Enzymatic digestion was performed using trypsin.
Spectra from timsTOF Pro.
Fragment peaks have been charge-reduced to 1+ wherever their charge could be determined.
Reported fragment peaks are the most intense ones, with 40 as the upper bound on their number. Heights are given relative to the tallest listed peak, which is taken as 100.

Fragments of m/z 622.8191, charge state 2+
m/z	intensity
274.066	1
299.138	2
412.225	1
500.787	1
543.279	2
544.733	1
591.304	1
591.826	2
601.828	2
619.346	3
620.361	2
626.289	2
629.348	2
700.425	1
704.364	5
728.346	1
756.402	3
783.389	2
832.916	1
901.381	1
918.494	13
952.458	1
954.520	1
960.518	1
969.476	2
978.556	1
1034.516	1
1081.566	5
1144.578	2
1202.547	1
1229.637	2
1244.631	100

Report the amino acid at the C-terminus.
It is lysine (K).

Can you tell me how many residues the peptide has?
The peptide has 8 residues.

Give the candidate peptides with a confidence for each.
YYK(+86.04)ELWEK (90%)

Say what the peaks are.
299.138 a_2; 704.364 y_5; 783.389 b_5; 918.494 y_6; 952.458 b_6-NH3; 969.476 b_6; 1081.566 y_7; 1244.631 parent